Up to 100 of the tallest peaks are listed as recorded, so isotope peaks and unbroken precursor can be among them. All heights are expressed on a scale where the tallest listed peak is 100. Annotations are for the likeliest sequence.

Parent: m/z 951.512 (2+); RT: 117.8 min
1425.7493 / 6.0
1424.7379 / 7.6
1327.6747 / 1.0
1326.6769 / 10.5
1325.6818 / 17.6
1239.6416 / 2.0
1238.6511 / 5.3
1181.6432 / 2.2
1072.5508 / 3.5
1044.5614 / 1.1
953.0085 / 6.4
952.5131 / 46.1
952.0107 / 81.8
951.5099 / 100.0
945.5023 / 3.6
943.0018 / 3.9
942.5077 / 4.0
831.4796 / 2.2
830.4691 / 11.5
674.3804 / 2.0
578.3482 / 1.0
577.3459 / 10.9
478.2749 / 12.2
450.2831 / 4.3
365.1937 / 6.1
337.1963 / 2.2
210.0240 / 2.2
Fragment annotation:
m/z 337.1963: a4
m/z 365.1937: b4
m/z 450.2831: a5
m/z 478.2749: b5
m/z 577.3459: b6
m/z 578.3482: b6 13C
m/z 674.3804: y6
m/z 830.4691: y8
m/z 831.4796: y8 13C
m/z 942.5077: prec-H2O²⁺
m/z 943.0018: prec-H2O²⁺ 13C
m/z 945.5023: y9
m/z 951.5099: prec²⁺
m/z 952.0107: prec²⁺ 13C
m/z 952.5131: prec²⁺ 13C2
m/z 953.0085: prec²⁺ 13C3
m/z 1044.5614: y10
m/z 1072.5508: b11
m/z 1181.6432: y11
m/z 1238.6511: y12
m/z 1325.6818: y13
m/z 1326.6769: y13 13C
m/z 1327.6747: y13 13C2
m/z 1424.7379: y14
m/z 1425.7493: y14 13C
Ranking:
1. LGGHLVSGHVDGVGEIISR, probability 0.99
Modified residues: none
Formula: C82H136N26O26
Share of listed intensity explained: 99%
Backbone bonds with an ion: 9 of 18
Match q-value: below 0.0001
Observed mass: 1901.009 Da
Order not shown by the fragments: L1-H4, G12-V13, G14-R19

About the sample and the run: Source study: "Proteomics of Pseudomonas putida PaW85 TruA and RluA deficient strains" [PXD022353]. Organism of origin: Pseudomonas putida KT2440. Sample details: strain: PaW85 (KT2440 isogenic); material: whole cells; genotype: wild type; medium: M9 glucose + casamino acids; time: mid-log phase. Enzymatic digestion was performed using trypsin. Instrument: LTQ Orbitrap XL.